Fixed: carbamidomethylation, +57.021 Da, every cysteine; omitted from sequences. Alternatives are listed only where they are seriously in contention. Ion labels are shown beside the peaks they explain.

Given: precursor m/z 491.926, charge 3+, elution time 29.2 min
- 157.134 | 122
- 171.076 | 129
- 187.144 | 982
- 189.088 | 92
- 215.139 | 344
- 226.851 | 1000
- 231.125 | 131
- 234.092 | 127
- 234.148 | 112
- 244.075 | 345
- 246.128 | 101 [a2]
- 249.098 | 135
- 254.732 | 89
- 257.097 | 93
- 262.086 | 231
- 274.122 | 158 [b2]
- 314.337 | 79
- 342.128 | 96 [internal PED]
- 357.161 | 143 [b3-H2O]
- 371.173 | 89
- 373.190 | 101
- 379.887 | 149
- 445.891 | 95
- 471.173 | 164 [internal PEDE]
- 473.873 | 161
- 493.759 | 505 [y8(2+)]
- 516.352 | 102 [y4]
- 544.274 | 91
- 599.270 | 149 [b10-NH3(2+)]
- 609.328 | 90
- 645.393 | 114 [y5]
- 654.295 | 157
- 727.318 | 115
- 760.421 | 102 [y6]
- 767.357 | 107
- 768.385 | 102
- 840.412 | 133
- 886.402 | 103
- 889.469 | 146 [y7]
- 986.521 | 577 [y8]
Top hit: ICTLPEDEKQIK, 99%
Modifications: only the fixed ones
Monoisotopic mass: 1472.7545 Da
Bonds covered: 6 of 11
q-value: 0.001
Protein's organism: Equus caballus
Stretches of unproven order: I1-C2, T3-L4, K9-K12

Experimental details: Species: Equus caballus. Recorded for this sample: health: non-pregnant; time: day 14 post-ovulation. The proteins underwent trypsin digestion. Method used for fragmentation: HCD.